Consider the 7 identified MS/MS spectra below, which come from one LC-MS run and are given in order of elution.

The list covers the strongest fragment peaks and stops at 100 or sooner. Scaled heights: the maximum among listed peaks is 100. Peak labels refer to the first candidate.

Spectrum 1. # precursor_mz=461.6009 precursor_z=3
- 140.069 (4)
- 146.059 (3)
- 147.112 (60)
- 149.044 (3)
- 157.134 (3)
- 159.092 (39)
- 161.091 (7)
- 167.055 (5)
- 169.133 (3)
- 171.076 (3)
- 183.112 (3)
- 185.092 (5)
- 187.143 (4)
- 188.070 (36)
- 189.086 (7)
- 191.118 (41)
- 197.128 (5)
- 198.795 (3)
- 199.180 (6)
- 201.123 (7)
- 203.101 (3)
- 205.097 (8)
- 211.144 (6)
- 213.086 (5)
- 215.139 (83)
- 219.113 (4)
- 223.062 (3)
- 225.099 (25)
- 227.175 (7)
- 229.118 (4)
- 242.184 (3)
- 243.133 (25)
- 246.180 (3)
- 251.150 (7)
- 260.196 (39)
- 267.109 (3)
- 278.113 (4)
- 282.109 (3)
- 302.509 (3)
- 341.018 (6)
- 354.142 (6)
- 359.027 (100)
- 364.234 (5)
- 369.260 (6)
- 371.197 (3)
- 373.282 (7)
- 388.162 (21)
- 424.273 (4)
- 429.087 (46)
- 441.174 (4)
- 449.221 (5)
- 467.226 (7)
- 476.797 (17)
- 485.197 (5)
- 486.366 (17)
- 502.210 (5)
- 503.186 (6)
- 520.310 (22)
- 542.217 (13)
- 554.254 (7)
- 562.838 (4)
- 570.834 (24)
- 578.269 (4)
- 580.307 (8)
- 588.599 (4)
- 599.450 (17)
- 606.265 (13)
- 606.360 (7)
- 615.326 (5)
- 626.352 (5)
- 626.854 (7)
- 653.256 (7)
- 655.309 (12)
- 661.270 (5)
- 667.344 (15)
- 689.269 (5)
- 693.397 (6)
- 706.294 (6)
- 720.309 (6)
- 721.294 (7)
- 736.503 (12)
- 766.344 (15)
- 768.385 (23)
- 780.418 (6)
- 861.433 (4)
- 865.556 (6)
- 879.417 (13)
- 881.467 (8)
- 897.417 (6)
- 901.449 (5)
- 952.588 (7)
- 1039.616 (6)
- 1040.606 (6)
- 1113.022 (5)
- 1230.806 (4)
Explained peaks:
- y1, 147.112
- y2, 260.196
- y3, 373.282
- y3++, 187.143
- y4, 486.366
- y5, 599.450
- y6, 736.503
- y7, 865.556
- y8, 952.588
- y8++, 476.797
- y9, 1039.616
- y9++, 520.310
- y10++, 570.834
- b2, 243.133
- b8, 897.417
- b8++, 449.221
- y2-H2O, 242.184
- y7-H2O++, 424.273
- y11-H2O++, 626.352
- y11-NH3++, 626.854
- b7-H2O, 766.344
- b8-H2O, 879.417
- a2, 215.139
- internal SEH, 354.142
- internal HIL, 364.234
- internal SSEH, 441.174
- internal SEHI, 467.226
Likeliest peptide: LETSSEHILILK [almost certain, 99%]
Theoretical neutral mass: 1381.7817 Da | Precursor mass error: -0.6 ppm | Observed mass: 1381.781 Da

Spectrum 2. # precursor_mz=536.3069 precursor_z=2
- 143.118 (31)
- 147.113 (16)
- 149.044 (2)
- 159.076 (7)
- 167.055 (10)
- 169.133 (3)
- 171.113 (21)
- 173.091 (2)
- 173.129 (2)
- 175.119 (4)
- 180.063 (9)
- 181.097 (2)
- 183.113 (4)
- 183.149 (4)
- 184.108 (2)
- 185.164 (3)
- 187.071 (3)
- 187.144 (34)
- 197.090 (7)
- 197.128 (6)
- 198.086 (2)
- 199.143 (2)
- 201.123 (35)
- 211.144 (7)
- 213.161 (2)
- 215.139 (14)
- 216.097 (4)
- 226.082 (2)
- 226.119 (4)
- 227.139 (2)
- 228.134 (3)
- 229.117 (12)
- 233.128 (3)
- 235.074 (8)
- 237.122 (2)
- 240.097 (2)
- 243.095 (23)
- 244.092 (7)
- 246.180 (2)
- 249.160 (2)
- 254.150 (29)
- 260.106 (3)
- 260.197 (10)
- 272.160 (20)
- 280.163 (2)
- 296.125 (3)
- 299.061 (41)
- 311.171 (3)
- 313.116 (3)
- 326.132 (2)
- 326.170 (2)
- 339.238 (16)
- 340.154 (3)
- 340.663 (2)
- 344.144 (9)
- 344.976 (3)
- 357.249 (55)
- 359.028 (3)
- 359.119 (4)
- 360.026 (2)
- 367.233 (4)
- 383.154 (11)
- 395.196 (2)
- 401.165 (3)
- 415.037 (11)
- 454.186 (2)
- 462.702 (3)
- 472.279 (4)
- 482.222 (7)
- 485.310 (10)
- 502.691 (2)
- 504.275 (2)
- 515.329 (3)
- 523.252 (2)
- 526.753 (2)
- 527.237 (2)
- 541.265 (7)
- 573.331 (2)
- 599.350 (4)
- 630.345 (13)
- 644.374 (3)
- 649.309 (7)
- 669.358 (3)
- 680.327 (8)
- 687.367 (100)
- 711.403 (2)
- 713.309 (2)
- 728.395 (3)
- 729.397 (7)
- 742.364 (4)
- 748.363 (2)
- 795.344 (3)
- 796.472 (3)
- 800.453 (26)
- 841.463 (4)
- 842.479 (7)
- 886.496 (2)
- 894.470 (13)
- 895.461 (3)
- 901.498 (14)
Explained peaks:
- y1, 147.113
- y2, 260.197
- y3, 357.249
- y4, 472.279
- y6, 630.345
- y7, 687.367
- y8, 800.453
- y9, 901.498
- b2, 171.113
- b3, 272.160
- y3-H2O, 339.238
- y7-H2O, 669.358
- b3-H2O, 254.150
- b4-H2O, 367.233
- a2, 143.118
- internal GT, 159.076
- internal PL-CO, 183.149
- internal LT-CO, 187.144
- internal LT-H2O, 197.128
- internal GGT-H2O, 198.086
- internal PL, 211.144
- internal LT, 215.139
- internal GGT, 216.097
- internal IGG, 228.134
- internal DPL, 326.170
Likeliest peptide: GLTIGGTDPLK [almost certain, 99%]
Theoretical neutral mass: 1070.5972 Da | Precursor mass error: +1.9 ppm | Observed mass: 1070.599 Da

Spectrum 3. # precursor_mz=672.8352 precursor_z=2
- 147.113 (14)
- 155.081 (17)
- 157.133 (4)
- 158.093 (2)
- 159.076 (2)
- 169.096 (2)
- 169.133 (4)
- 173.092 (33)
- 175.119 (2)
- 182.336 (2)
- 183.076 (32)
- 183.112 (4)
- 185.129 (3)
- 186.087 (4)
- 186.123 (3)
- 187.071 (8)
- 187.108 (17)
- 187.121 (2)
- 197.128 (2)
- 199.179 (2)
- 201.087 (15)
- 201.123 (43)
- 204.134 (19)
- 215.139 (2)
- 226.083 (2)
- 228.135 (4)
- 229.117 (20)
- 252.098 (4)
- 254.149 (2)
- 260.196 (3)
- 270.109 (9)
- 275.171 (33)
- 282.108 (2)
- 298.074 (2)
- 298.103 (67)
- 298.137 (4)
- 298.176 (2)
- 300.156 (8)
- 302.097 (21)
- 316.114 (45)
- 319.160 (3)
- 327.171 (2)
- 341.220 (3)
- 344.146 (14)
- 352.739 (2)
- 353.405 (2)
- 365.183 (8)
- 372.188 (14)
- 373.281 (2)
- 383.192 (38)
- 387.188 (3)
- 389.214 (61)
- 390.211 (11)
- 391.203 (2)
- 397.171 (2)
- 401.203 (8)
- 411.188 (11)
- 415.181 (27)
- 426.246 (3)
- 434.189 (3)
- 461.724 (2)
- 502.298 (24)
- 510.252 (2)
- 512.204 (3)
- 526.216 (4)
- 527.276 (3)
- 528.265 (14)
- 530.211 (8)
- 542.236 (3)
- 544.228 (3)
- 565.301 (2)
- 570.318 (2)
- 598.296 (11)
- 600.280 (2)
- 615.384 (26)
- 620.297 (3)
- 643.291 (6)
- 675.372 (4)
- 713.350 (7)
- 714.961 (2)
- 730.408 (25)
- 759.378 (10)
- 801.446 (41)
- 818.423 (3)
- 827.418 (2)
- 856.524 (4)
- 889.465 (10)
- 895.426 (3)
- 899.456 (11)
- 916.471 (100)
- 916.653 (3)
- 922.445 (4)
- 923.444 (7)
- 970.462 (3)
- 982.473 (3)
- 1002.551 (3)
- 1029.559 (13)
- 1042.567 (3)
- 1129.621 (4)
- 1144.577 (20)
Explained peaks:
- y1, 147.113
- y2, 204.134
- y3, 275.171
- y4, 389.214
- y5, 502.298
- y6, 615.384
- y7, 730.408
- y8, 801.446
- y9, 916.471
- y10, 1029.559
- y11, 1144.577
- b2, 201.087
- b3, 316.114
- b5, 544.228
- y2-H2O, 186.123
- y2-NH3, 187.108
- y4-NH3, 372.188
- b2-H2O, 183.076
- b3-H2O, 298.103
- b4-H2O, 411.188
- b5-H2O, 526.216
- a2, 173.092
- internal NA-CO, 158.093
- internal AD-CO, 159.076
- internal NA, 186.087
- internal AD, 187.071
- internal DI-CO, 201.123
- internal IN, 228.135
- internal DI, 229.117
- internal ADI, 300.156
- internal DAD, 302.097
- internal LIN, 341.220
- internal DID, 344.146
- internal ADID, 415.181
Likeliest peptide: EADIDADLINAGK [almost certain, 99%]
Theoretical neutral mass: 1343.6569 Da | Precursor mass error: -0.8 ppm | Observed mass: 1343.656 Da
Further peaks fit a co-eluting peptide: LEFHAPAESIYGFEHAAK/3 at m/z 673.00, with y4 426.246, b5 598.296, y7 759.378, b8 895.426, y8 922.445

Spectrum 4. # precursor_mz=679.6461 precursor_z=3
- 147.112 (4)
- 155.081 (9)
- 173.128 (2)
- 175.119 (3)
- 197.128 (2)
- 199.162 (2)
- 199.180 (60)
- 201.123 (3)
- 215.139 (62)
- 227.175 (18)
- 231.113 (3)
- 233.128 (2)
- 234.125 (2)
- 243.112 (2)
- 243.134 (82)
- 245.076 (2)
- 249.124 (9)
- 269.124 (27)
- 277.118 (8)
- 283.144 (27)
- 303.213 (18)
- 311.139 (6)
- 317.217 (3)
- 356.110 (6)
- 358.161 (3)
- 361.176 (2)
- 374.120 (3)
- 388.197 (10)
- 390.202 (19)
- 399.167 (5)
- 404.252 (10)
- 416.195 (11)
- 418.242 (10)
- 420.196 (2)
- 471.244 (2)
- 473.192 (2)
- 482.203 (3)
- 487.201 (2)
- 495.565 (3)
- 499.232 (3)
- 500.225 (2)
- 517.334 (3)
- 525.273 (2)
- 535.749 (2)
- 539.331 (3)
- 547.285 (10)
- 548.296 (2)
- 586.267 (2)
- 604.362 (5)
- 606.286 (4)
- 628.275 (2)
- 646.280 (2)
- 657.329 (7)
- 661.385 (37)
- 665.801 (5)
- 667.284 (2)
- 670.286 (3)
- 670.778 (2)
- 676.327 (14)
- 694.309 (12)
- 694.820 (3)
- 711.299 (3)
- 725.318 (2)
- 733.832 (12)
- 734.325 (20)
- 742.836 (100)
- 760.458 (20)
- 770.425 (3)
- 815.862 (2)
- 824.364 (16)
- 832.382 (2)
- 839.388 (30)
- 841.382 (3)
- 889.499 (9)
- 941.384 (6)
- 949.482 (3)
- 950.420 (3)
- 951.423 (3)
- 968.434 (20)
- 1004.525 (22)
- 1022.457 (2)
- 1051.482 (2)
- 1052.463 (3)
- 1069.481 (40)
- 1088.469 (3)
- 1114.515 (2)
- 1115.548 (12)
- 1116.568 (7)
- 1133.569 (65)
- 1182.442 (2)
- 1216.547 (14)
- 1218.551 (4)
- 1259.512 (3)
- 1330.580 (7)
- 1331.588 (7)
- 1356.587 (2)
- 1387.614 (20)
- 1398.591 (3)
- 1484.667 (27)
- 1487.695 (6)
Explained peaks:
- y1, 147.112
- y2, 303.213
- y3, 418.242
- y4, 547.285
- y5, 676.327
- y6, 839.388
- y6++, 420.196
- y9, 1216.547
- y10, 1330.580
- y10++, 665.801
- y11, 1387.614
- y11++, 694.309
- y12, 1484.667
- y12++, 742.836
- y13++, 824.364
- b2, 243.134
- b3, 390.202
- b8, 968.434
- b9, 1069.481
- y7-H2O, 950.420
- y12-H2O++, 733.832
- y12-NH3++, 734.325
- y13-NH3++, 815.862
- b8-NH3, 951.423
- b9-H2O, 1051.482
- b9-NH3, 1052.463
- a2, 215.139
- internal PG, 155.081
- internal FT-H2O, 231.113
- internal ED, 245.076
- internal FT, 249.124
- internal PGN, 269.124
- internal EF, 277.118
- internal FY-CO, 283.144
- internal FY, 311.139
- internal EED-H2O, 356.110
- internal EED, 374.120
- internal PGNF, 416.195
- internal PGNFTE, 646.280
- y10 iso1, 1331.588
Likeliest peptide: IEFYPGNFTEYEEDRK [almost certain, 99%]
Theoretical neutral mass: 2035.9163 Da | Precursor mass error: +0.1 ppm | Observed mass: 2035.916 Da
Further peaks fit a co-eluting peptide: LIEDEVGSISGLK/2 at m/z 680.37, with b2 227.175, y3 317.217, y4 404.252, b4 471.244, y5 517.334, y6 604.362, y7 661.385, y8 760.458, y9 889.499, y10 1004.525, y11 1133.569

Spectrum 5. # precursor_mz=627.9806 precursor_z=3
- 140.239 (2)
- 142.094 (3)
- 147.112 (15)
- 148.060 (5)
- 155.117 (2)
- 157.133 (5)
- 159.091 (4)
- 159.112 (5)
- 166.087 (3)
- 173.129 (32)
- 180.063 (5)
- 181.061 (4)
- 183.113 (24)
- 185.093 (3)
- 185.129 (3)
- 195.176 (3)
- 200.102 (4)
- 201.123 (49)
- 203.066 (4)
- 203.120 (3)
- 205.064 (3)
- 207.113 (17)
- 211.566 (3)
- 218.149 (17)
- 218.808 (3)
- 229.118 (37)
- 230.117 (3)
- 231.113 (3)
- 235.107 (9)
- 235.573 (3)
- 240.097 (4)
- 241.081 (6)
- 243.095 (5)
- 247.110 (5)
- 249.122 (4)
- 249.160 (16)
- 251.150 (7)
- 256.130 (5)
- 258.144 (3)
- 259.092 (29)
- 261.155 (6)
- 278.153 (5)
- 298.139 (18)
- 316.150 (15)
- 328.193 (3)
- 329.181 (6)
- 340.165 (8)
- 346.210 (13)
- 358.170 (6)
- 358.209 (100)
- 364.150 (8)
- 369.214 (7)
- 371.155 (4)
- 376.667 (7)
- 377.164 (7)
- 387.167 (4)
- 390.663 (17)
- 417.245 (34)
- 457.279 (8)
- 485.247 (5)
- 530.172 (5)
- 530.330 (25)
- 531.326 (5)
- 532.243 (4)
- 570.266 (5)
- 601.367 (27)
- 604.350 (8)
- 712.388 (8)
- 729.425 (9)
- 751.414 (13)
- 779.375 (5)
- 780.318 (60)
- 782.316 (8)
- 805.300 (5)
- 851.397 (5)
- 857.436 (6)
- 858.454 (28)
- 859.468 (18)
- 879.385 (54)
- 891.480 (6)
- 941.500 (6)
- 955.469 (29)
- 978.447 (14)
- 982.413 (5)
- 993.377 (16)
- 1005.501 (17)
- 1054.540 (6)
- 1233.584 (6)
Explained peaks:
- y1, 147.112
- y2, 218.149
- y3, 346.210
- y4, 417.245
- y5, 530.330
- y6, 601.367
- y7, 729.425
- y9, 1005.501
- b2, 229.118
- b3, 316.150
- y3-NH3, 329.181
- y9-CH4SO, 941.500
- b3-H2O, 298.139
- a2, 201.123
- internal SFE, 364.150
Likeliest peptide: IDSVSFEVM(ox)EQALAQAK [almost certain, 99%]
Theoretical neutral mass: 1880.9190 Da | Precursor mass error: +0.5 ppm | Observed mass: 1880.920 Da

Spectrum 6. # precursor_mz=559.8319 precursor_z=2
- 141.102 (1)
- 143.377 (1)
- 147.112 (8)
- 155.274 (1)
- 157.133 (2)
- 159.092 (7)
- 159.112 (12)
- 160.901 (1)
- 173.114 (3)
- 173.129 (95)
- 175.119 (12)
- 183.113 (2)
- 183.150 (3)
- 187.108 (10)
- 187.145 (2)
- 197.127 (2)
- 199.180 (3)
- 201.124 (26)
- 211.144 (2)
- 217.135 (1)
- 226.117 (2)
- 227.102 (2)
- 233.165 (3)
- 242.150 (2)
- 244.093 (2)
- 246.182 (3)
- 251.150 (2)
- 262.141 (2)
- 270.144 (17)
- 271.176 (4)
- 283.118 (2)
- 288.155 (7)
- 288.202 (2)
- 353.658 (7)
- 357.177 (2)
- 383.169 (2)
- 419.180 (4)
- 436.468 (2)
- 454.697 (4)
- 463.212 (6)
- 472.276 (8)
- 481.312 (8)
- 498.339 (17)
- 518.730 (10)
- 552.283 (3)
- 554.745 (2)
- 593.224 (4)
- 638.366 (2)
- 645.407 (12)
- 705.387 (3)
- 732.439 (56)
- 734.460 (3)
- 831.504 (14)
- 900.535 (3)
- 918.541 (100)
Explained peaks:
- y1, 175.119
- y2, 288.202
- y4, 498.339
- y5, 645.407
- y6, 732.439
- y7, 831.504
- y8, 918.541
- b2, 201.124
- b3, 288.155
- y2-NH3, 271.176
- y4-NH3, 481.312
- y8-H2O, 900.535
- b2-H2O, 183.113
- b3-H2O, 270.144
- a2, 173.129
- internal VS-CO, 159.112
- internal PI-CO, 183.150
- internal VS, 187.108
- internal PI, 211.144
Likeliest peptide: TVSVSFPIIR [almost certain, 99%]
Theoretical neutral mass: 1117.6495 Da | Precursor mass error: -0.3 ppm | Observed mass: 1117.649 Da

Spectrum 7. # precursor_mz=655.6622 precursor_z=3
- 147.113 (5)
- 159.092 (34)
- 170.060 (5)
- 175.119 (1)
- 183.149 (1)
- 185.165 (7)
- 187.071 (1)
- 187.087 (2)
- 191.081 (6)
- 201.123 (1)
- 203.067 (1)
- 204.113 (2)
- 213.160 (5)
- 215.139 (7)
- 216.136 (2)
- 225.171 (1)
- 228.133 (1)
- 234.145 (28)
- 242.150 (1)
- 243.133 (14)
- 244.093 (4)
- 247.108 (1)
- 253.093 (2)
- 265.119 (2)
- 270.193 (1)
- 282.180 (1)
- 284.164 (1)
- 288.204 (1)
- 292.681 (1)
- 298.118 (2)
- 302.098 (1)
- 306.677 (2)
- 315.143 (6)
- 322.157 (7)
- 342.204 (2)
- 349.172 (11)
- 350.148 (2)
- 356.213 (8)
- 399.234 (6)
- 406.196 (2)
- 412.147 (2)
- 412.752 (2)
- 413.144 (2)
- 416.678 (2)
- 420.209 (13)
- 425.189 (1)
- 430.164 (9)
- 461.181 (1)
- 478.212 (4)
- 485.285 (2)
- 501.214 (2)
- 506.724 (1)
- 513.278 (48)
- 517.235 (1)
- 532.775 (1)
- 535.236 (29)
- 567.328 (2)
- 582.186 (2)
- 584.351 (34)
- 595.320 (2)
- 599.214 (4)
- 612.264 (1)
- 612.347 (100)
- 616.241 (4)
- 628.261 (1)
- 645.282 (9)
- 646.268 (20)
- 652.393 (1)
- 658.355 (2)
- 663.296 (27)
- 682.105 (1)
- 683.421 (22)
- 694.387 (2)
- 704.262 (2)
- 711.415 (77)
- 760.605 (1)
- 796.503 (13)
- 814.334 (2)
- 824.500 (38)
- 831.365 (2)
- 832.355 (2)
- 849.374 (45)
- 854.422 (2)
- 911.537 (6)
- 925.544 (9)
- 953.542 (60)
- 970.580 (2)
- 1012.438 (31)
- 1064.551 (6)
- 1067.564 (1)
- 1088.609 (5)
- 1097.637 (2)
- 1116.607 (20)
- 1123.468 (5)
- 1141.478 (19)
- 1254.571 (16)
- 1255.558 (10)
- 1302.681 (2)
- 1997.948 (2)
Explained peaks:
- y1, 147.113
- y2, 234.145
- y3, 349.172
- y4, 420.209
- y5, 535.236
- y6, 663.296
- y7, 849.374
- y7++, 425.189
- y8, 1012.438
- y8++, 506.724
- y9, 1141.478
- y10, 1254.571
- b2, 270.193
- b3, 399.234
- b4, 513.278
- b5, 612.347
- b5++, 306.677
- b6, 711.415
- b6++, 356.213
- b7, 824.500
- b7++, 412.752
- b8, 953.542
- b9, 1116.607
- b10, 1302.681
- y2-H2O, 216.136
- y6-H2O, 645.282
- y6-NH3, 646.268
- y7-H2O, 831.365
- y7-NH3, 832.355
- y7-NH3++, 416.678
- y9-H2O, 1123.468
- b5-NH3, 595.320
- b6-NH3, 694.387
- a4, 485.285
- a5, 584.351
- a6, 683.421
- a7, 796.503
- a8, 925.544
- a9, 1088.609
- internal VL-CO, 185.165
- internal DA, 187.071
- internal DS, 203.067
- internal VL, 213.160
- internal IE-CO, 215.139
- internal IE, 243.133
- internal EN, 244.093
- internal DAD, 302.098
- internal WQ, 315.143
- internal YW-CO, 322.157
- internal VLE, 342.204
- internal YW, 350.148
- internal LEY, 406.196
- internal YWQ, 478.212
- immonium W, 159.092
Likeliest peptide: RIENVVLEYWQDADSK [almost certain, 99%]
Theoretical neutral mass: 1963.9640 Da | Precursor mass error: +0.4 ppm | Observed mass: 1963.965 Da

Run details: Sample conditions: organism: Bdellovibrio bacteriovorus; material: cells; extract: whole cell extract; method: Q Exactive, HCD, 120 min gradient. Digestion of the proteins employed trypsin. Fragmentation used: HCD.